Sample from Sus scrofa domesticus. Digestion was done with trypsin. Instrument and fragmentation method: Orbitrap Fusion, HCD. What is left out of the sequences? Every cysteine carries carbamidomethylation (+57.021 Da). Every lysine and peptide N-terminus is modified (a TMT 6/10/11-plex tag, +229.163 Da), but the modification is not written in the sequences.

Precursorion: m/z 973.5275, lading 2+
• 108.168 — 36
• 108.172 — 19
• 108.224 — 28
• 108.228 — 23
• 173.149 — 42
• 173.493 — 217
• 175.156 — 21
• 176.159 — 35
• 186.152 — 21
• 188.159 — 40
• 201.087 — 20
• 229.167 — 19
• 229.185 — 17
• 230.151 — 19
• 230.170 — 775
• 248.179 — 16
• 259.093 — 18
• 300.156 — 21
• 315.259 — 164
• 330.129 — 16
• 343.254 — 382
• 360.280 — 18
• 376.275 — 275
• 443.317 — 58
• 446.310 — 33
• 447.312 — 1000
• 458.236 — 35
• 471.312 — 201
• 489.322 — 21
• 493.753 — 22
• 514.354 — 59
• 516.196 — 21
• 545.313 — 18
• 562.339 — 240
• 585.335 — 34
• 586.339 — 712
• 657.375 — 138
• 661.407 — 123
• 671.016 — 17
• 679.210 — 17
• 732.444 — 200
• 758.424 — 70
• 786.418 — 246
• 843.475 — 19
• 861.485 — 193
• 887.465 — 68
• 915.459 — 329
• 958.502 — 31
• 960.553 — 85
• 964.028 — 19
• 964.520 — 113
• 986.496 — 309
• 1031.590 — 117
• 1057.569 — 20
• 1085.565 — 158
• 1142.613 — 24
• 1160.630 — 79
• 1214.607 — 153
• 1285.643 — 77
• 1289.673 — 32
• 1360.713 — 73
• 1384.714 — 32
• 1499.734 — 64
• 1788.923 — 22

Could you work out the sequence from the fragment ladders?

Neutral precursor mass: 1945.040 Da, from m/z 973.5275 at charge 2+.

y-ion series, C-terminus onward, starting at 19.018 (water plus a proton):
y1 376.275: +357.257 = K(+229.16)
y2 447.312: +71.037 = A
y3 562.339: +115.027 = a mass that would fit D
y4 661.407: +99.068 = V
y5 732.444: +71.037 = A
y6 861.485: +129.041 = E
y7 960.553: +99.068 = V
y8 1031.590: +71.037 = A
y9 1160.630: +129.040 = E
y10 1289.673: +129.043 = E
y11 1360.713: +71.040 = A
End of the y ladder to MH+: 585.33 = an unresolved gap

For the b series, read from the N-terminus and start from a proton (1.007):
b1 343.254: +342.247 = L/I with the terminal +229.16
b2 471.312: +128.058 = Q
b3 586.339: +115.027 = D
b4 657.375: +71.036 = A
b5 786.418: +129.043 = E
b6 915.459: +129.041 = E
b7 986.496: +71.037 = A
b8 1085.565: +99.069 = V
b9 1214.607: +129.042 = E
b10 1285.643: +71.036 = A
b11 1384.714: +99.071 = V
b12 1499.734: +115.020 = a mass that would fit D
Step from the final b ion to the whole peptide (MH+ - H2O): 428.30 = maybe A + K(+229.16); order not shown

Putting the steps together: LQDAEEAVEAV<115.020>AK. This is not a full sequence. I and L are not distinguished.

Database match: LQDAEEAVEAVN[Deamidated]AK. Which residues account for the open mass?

The gap of 115.020 is N[Deamidated], calculated 115.027.
Whole peptide: calculated 1945.041 Da, measured 1945.040.

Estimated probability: 99%
Fragment annotation: y1 at 376.275 | y2 at 447.312 | y3 at 562.339 | y4 at 661.407 | y5 at 732.444 | y6 at 861.485 | y7 at 960.553 | y8 at 1031.590 | y9 at 1160.630 | y10 at 1289.673 | y11 at 1360.713 | b1 at 343.254 | b2 at 471.312 | b3 at 586.339 | b4 at 657.375 | b5 at 786.418 | b6 at 915.459 | b7 at 986.496 | b8 at 1085.565 | b9 at 1214.607 | b10 at 1285.643 | b11 at 1384.714 | b12 at 1499.734 | y3-NH3 at 545.313 | y6-H2O at 843.475 | y9-H2O at 1142.613 | a1 at 315.259 | a2 at 443.317 | a5 at 758.424 | a6 at 887.465 | a7 at 958.502 | a8 at 1057.569 | prec-H2O++ at 964.520 | internal AE at 201.087 | internal EE at 259.093 | internal EAV at 300.156 | internal AEE at 330.129 | intact tag at 230.170